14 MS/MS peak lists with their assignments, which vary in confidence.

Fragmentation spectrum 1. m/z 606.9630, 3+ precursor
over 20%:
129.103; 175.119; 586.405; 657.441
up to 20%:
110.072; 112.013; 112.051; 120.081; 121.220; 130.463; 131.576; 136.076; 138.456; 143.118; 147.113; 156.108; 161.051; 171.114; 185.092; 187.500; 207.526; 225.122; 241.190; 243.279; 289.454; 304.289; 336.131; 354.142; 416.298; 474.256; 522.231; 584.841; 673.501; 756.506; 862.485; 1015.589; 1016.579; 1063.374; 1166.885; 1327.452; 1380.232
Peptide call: ESHVS[Phospho]PSSGDVAGILKR
ID confidence: fairly high
Competing matches: ESHVSPS[Phospho]SGDVAGILKR, very low
Molecular formula: C73H124N23O29P
Mass error: -0.1 ppm
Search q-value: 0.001
Neutral mass: 1817.867 Da
Order not shown by the fragments: E1-H3, V4-S7, S8-D10, G13-I14, L15-K16
Interpreted peaks, assuming the first: {"110.072": "H immonium", "143.118": "VA-CO internal", "171.114": "VA internal", "175.119": "y1", "185.092": "PS internal", "336.131": "b3-H2O", "354.142": "b3", "416.298": "y3", "522.231": "b5-H3PO4", "586.405": "y5", "657.441": "y6", "756.506": "y7", "1015.589": "y10", "1016.579": "y10 isotope", "1063.374": "b10"}

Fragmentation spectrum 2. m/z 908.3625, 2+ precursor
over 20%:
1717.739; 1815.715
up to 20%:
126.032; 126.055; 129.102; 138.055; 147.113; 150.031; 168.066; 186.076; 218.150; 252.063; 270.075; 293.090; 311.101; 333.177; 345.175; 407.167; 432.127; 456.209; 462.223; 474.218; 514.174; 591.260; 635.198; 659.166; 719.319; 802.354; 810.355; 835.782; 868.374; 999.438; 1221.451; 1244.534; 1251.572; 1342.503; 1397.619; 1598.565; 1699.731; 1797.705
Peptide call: KTDEPTEDT[Phospho]QEEDAK
ID confidence: medium
Competing matches: KTDEPT[Phospho]EDTQEEDAK, very low
Neutral mass: 1814.710 Da
Interpreted peaks, assuming the first: {"129.102": "y1-H2O", "147.113": "y1", "218.150": "y2", "333.177": "y3", "345.175": "b3", "456.209": "b4-H2O", "462.223": "y4", "474.218": "b4", "591.260": "y5", "719.319": "y6", "802.354": "y7-H3PO4", "999.438": "b9-H3PO4", "1244.534": "y11-H3PO4", "1342.503": "y11", "1598.565": "b13", "1815.715": "prec"}

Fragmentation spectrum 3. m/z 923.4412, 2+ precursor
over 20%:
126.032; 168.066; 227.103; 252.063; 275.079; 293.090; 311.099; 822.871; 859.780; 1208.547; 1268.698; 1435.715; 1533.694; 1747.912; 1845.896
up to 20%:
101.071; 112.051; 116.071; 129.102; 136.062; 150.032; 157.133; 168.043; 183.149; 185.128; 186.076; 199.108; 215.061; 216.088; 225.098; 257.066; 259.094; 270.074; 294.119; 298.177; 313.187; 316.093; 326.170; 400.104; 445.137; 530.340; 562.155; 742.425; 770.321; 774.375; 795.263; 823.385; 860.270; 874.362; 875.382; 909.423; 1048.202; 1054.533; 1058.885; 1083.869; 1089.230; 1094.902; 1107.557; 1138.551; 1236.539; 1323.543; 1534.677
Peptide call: ALQPISPDDS[Phospho]PDLGGRK
ID confidence: fairly high
Molecular formula: C75H125N22O30P
Mass error: +0.5 ppm
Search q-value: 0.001
Neutral mass: 1844.868 Da
Order not shown by the fragments: A1-L2, P4-I5, P7-D9, P11-D12, L13-K17
Interpreted peaks: {"101.071": "Q immonium", "129.102": "y1-H2O", "157.133": "a2", "185.128": "b2", "298.177": "PIS internal", "313.187": "b3", "326.170": "PDL internal", "530.340": "y5", "742.425": "y7", "822.871": "y15-NH3^2+", "823.385": "y15-NH3^2+ isotope", "909.423": "y8", "1138.551": "y11-H3PO4", "1236.539": "y11", "1323.543": "y12", "1435.715": "y14-H3PO4", "1533.694": "y14", "1534.677": "y14 isotope", "1845.896": "prec"}

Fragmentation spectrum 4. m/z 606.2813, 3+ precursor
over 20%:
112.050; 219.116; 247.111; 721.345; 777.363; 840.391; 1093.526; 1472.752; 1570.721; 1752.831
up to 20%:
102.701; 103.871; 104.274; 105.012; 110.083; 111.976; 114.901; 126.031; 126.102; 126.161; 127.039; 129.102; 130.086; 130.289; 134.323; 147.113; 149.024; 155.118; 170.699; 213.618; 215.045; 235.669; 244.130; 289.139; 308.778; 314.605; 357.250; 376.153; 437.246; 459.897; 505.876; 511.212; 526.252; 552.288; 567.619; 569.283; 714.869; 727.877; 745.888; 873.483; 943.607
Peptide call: M[Oxidation]VESGRTS[Phospho]PQGSFPLK
ID confidence: fairly high
Molecular formula: C74H122N21O28PS
Mass error: -0.3 ppm
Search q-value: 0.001
Neutral mass: 1815.822 Da
Order not shown by the fragments: M1-V2, S4-T7, P9-F13, P14-L15
Interpreted peaks: {"129.102": "y1-H2O", "130.086": "y1-NH3", "147.113": "y1", "219.116": "a2", "247.111": "b2", "357.250": "y3", "376.153": "b3", "437.246": "y8^2+", "721.345": "y13^2+", "777.363": "b7", "873.483": "y8", "1472.752": "y14-H3PO4", "1570.721": "y14"}

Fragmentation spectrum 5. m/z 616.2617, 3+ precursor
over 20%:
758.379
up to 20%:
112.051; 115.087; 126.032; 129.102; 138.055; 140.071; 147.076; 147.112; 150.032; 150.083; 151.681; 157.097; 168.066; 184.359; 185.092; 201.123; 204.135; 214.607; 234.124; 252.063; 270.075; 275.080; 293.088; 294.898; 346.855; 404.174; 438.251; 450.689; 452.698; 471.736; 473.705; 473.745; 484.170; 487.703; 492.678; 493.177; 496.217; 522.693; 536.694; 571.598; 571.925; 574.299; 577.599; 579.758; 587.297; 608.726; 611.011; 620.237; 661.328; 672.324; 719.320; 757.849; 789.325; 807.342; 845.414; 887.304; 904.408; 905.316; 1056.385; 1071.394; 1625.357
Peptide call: GS[Phospho]PSHASSNPSPSSQSPR
ID confidence: low
Competing matches: GSPSHAS[Phospho]SNPSPSSQSPR, very low; GSPS[Phospho]HASSNPSPSSQSPR, very low; GSPSHASS[Phospho]NPSPSSQSPR, very low
Neutral mass: 1845.763 Da
Interpreted peaks, assuming the first: {"157.097": "PS-CO internal", "185.092": "PS internal", "404.174": "b9-H3PO4^2+", "452.698": "b10-H3PO4^2+", "471.736": "y9^2+", "492.678": "b10-H2O^2+", "493.177": "b10-NH3^2+", "496.217": "b11-H3PO4^2+", "536.694": "b11-NH3^2+", "574.299": "y5", "661.328": "y6", "758.379": "y7", "807.342": "b9-H3PO4", "845.414": "y8", "887.304": "b9-H2O", "905.316": "b9", "1071.394": "b11-H2O"}

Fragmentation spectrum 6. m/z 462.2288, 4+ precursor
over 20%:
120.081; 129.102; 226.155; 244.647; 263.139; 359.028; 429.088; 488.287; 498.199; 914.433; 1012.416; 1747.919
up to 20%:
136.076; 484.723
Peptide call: KPPKNTVS[Phospho]SDVYRM[Oxidation]K
ID confidence: very low
Competing matches: KPPKNT[Phospho]VSSDVYRM[Oxidation]K, very low
Neutral mass: 1844.886 Da
Interpreted peaks, assuming the first: {"129.102": "y1-H2O", "136.076": "Y immonium", "226.155": "b2", "914.433": "y7"}

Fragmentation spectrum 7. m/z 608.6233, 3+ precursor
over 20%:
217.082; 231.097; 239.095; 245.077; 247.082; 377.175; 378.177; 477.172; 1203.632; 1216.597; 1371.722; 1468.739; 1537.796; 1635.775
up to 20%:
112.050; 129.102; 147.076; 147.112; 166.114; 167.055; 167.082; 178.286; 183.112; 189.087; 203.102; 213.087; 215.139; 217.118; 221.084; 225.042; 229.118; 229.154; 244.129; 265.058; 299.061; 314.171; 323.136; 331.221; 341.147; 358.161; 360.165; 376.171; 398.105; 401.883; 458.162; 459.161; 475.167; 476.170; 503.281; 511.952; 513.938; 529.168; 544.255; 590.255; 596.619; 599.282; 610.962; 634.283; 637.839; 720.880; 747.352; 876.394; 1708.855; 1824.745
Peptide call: STPS[Phospho]PAPPQNLAHDRR
ID confidence: fairly high
Molecular formula: C73H119N26O27P
Mass error: +0.3 ppm
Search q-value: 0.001
Neutral mass: 1822.848 Da
Order not shown by the fragments: S1-T2, P3-S4, P7-D14
Interpreted peaks: {"166.114": "y2^2+", "189.087": "b2", "331.221": "y2", "637.839": "y11^2+", "720.880": "y13-H3PO4^2+", "1203.632": "y10", "1371.722": "y12", "1537.796": "y14-H3PO4", "1635.775": "y14"}

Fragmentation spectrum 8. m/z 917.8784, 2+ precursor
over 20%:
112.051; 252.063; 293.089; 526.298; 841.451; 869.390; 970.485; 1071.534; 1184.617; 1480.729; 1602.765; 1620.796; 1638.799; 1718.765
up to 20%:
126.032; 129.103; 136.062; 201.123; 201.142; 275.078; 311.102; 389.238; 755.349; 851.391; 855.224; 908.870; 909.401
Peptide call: ASS[Phospho]S[Phospho]GTLTESDIHLEK
ID confidence: low
Competing matches: AS[Phospho]SS[Phospho]GTLTESDIHLEK, very low; AS[Phospho]S[Phospho]SGTLTESDIHLEK, very low; ASS[Phospho]SGT[Phospho]LTESDIHLEK, very low
Neutral mass: 1833.742 Da
Interpreted peaks, assuming the first: {"129.103": "y1-H2O", "389.238": "y3", "526.298": "y4", "755.349": "y13^2+", "908.870": "prec-H2O^2+", "970.485": "y8", "1071.534": "y9", "1184.617": "y10"}

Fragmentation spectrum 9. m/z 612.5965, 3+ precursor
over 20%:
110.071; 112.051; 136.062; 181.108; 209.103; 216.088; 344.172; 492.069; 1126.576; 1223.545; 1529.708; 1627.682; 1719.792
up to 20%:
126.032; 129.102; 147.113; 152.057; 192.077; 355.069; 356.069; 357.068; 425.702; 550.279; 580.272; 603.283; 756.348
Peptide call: HAPPFHYS[Phospho]SAPNSTDK
ID confidence: very low
Competing matches: HAPPFHYSS[Phospho]APNSTDK, very low; HAPPFHYSSAPNS[Phospho]TDK, very low; HAPPFHY[Phospho]SSAPNSTDK, very low
Neutral mass: 1834.768 Da
Interpreted peaks, assuming the first: {"110.071": "H immonium", "129.102": "y1-H2O", "147.113": "y1", "181.108": "a2", "209.103": "b2", "344.172": "b6^2+", "425.702": "b7^2+", "550.279": "b5", "1529.708": "y14-H3PO4", "1627.682": "y14"}

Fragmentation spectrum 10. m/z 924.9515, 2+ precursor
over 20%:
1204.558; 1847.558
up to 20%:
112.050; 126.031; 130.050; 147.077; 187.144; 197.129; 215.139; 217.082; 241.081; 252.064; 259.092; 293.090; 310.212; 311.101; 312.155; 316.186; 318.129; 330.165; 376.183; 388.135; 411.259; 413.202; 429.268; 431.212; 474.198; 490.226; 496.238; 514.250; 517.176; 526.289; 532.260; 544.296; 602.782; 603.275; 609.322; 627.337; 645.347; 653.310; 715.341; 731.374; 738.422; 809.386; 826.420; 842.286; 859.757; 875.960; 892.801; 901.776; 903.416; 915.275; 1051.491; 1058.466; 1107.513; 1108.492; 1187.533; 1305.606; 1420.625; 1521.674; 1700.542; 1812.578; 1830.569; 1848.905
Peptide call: LTLTDTPGFGDQINNDK
ID confidence: high
Molecular formula: C79H125N21O30
Mass error: -0.9 ppm
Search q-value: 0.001
Neutral mass: 1847.888 Da
Order not shown by the fragments: L1-T2, G8-F9, G10-D11, Q12-I13, N15-K17
Interpreted peaks: {"187.144": "a2", "197.129": "b2-H2O", "215.139": "b2", "217.082": "TD internal", "310.212": "b3-H2O", "312.155": "LTD-H2O internal", "316.186": "TLT internal", "318.129": "TDT internal", "330.165": "LTD internal", "376.183": "y3", "411.259": "b4-H2O", "429.268": "b4", "431.212": "TLTD internal", "474.198": "PGFGD internal", "490.226": "y4", "526.289": "b5-H2O", "544.296": "b5", "602.782": "y11^2+", "603.275": "y11^2+ isotope", "627.337": "b6-H2O", "645.347": "b6", "653.310": "y12^2+", "731.374": "y6", "809.386": "y15-NH3^2+", "903.416": "y8", "1107.513": "y10", "1187.533": "y11-NH3", "1204.558": "y11", "1305.606": "y12", "1420.625": "y13", "1521.674": "y14", "1848.905": "prec"}

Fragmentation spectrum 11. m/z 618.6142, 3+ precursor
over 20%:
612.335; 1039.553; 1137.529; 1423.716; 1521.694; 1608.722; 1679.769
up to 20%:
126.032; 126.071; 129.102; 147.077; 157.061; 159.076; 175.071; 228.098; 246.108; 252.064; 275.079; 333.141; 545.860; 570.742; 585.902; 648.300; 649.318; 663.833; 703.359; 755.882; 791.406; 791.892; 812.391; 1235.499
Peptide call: SSASPESTATRS[Phospho]PPPSSK
ID confidence: low
Competing matches: SSASPES[Phospho]TATRSPPPSSK, very low; SSASPESTAT[Phospho]RSPPPSSK, very low; SSASPEST[Phospho]ATRSPPPSSK, very low
Neutral mass: 1852.821 Da
Interpreted peaks, assuming the first: {"129.102": "y1-H2O", "147.077": "a2", "157.061": "b2-H2O", "159.076": "SA internal", "175.071": "b2", "228.098": "b3-H2O", "246.108": "b3", "333.141": "b4", "612.335": "y6", "648.300": "y12^2+", "663.833": "y13-H3PO4^2+", "755.882": "y15-H3PO4^2+", "1423.716": "y14-H3PO4", "1521.694": "y14", "1608.722": "y15", "1679.769": "y16"}

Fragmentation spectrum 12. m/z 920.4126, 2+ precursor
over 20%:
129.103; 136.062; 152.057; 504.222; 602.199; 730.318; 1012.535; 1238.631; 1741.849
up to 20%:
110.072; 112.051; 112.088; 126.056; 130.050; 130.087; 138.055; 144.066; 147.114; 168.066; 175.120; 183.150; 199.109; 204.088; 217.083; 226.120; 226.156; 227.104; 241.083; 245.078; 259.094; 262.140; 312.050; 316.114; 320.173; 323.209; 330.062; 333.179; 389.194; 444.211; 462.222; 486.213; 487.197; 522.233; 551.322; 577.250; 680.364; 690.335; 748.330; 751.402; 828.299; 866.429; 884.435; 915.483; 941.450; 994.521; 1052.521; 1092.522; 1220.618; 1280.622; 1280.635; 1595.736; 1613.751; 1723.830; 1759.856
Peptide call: RYS[Phospho]DPEPPKLDEADK
ID confidence: high
Molecular formula: C76H119N20O31P
Mass error: +1.0 ppm
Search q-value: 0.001
Neutral mass: 1838.811 Da
Order not shown by the fragments: R1-Y2, S3-D4, P5-E6, P8-K9
Interpreted peaks: {"112.088": "R-NH3 immonium", "129.103": "y1-H2O", "130.087": "y1-NH3", "147.114": "y1", "199.109": "PE-CO internal", "217.083": "DE-CO internal", "226.156": "PK internal", "227.104": "PE internal", "245.078": "DE internal", "262.140": "y2", "316.114": "DEA internal", "320.173": "b2", "323.209": "PPK internal", "333.179": "y3", "389.194": "b3-H3PO4", "444.211": "y4-H2O", "462.222": "y4", "504.222": "b4-H3PO4", "551.322": "PPKLD internal", "577.250": "y5", "602.199": "b4", "680.364": "PPKLDE internal", "690.335": "y6", "730.318": "b6-H3PO4", "828.299": "b6", "915.483": "y8", "994.521": "y9-H2O", "1012.535": "y9", "1052.521": "b9-H3PO4", "1220.618": "y11-H2O", "1238.631": "y11", "1280.622": "b11-H3PO4", "1595.736": "b14-H3PO4"}

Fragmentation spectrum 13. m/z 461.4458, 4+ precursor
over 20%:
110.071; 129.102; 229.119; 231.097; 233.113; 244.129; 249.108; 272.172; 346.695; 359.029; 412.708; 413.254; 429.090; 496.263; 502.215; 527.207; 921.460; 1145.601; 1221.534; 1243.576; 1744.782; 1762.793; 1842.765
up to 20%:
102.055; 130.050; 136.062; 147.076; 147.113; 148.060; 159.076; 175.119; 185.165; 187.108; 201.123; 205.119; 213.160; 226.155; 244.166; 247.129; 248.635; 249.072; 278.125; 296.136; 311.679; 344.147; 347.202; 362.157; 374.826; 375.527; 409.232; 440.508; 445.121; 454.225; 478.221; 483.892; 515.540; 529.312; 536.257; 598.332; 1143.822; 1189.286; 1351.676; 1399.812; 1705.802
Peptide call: TGHHS[Phospho]PRMS[Phospho]PVSHPR
ID confidence: high
Molecular formula: C70H113N27O26P2S
Mass error: -0.3 ppm
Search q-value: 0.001
Neutral mass: 1841.754 Da
Order not shown by the fragments: T1-G2, H4-S5, P6-S9, P10-V11
Interpreted peaks: {"110.071": "H immonium", "159.076": "b2", "175.119": "y1", "205.119": "y3^2+", "248.635": "y4^2+", "272.172": "y2", "278.125": "b3-H2O", "296.136": "b3", "346.695": "y6^2+", "347.202": "y6^2+ isotope", "409.232": "y3", "496.263": "y4", "502.215": "b5-H3PO4", "527.207": "b9-H3PO4^2+", "1145.601": "y10-H3PO4", "1243.576": "y10", "1842.765": "prec"}

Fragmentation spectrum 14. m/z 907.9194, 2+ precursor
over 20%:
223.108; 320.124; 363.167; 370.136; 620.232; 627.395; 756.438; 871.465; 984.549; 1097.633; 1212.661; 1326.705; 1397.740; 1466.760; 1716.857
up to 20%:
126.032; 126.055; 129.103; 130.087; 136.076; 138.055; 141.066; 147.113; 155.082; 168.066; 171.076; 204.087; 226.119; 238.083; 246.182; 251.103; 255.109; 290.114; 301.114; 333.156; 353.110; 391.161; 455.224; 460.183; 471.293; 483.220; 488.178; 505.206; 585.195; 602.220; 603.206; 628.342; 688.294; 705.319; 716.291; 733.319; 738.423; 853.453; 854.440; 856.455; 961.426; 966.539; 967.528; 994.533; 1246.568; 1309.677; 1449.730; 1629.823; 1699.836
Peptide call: SYS[Phospho]ANDILDERPQVK
ID confidence: high
Molecular formula: C74H120N21O30P
Mass error: -0.3 ppm
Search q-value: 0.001
Neutral mass: 1813.824 Da
Order not shown by the fragments: S1-Y2, P12-Q13
Interpreted peaks: {"129.103": "y1-H2O", "130.087": "y1-NH3", "136.076": "Y immonium", "147.113": "y1", "223.108": "a2", "226.119": "PQ internal", "246.182": "y2", "251.103": "b2", "301.114": "AND internal", "320.124": "b3-H3PO4", "391.161": "b4-H3PO4", "471.293": "y4", "505.206": "b5-H3PO4", "620.232": "b6-H3PO4", "627.395": "y5", "733.319": "b7-H3PO4", "738.423": "y6-H2O", "756.438": "y6", "853.453": "y7-H2O", "854.440": "y7-NH3", "871.465": "y7", "961.426": "b9-H3PO4", "966.539": "y8-H2O", "967.528": "y8-NH3", "984.549": "y8", "1097.633": "y9", "1212.661": "y10", "1246.568": "b11-H3PO4", "1309.677": "y11-NH3", "1326.705": "y11", "1397.740": "y12", "1466.760": "y13-H3PO4", "1629.823": "y14-H3PO4"}

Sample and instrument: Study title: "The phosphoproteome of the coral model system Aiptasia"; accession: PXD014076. The sample was taken from Exaiptasia diaphana. The sample: material: whole anemones; extract: TiO2 phosphopeptide enrichment after high pH fractionation. The protein sample was treated with trypsin for digestion. Where isotope peaks gave a fragment's charge, it was converted to its singly charged m/z.